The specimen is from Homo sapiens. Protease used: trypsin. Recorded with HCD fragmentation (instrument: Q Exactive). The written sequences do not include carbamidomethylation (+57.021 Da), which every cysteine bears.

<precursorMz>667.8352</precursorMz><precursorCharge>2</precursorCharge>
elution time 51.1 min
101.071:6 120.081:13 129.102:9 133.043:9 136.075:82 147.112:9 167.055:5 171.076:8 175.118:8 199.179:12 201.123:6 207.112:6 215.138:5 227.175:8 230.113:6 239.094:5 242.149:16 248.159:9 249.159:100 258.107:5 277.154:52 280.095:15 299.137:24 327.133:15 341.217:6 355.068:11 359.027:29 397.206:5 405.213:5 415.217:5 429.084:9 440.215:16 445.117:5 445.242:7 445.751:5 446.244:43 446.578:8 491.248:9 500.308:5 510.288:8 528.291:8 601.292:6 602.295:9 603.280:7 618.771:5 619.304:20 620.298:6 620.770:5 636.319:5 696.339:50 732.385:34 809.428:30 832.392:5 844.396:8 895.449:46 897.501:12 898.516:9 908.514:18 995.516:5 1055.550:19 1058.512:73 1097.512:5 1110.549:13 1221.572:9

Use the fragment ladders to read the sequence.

The neutral mass calculated from the precursor m/z 667.8352 and charge 2+ is 1333.656 Da.

y series | from C-terminus | start H2O + H+ (19.018):
y1 147.112: +128.094 = K
y2 248.159: +101.047 = T
y4 491.248: +243.089 = possibly D + Q, or E + N, or G + W (order not shown)
y5 619.304: +128.056 = Q
y6 732.385: +113.081 = L/I
y7 895.449: +163.064 = Y
y8 1058.512: +163.063 = Y
y9 1221.572: +163.060 = Y
Whole peptide (MH+) minus the last y ion: 113.09 = L/I

b ions, from the N-terminus, starting at a proton (1.007):
b2 277.154: +276.147 = possibly L/I + Y (order not shown)
b3 440.215: +163.061 = Y
b4 603.280: +163.065 = Y

Reading, N- to C-terminus: LYYYLQ[243.089]TK (unresolved stretches are given as masses). Any L could be I.

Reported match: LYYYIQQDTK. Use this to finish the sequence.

- QD: calculated 243.086, observed 243.089
The whole peptide comes to 1333.655 Da, against 1333.656 measured.

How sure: confident
Matched peaks:
immonium Q: 101.071
y1-H2O: 129.102
immonium Y: 136.075
y1: 147.112
internal-IQ: 242.149
y2: 248.159
a2: 249.159
b2: 277.154
internal-YY-CO: 299.137
internal-YY: 327.133
internal-YIQ: 405.213
b3: 440.215
y4: 491.248
y5-H2O: 601.292
b4: 603.280
y5: 619.304
y6: 732.385
y7: 895.449
y8: 1058.512
y9: 1221.572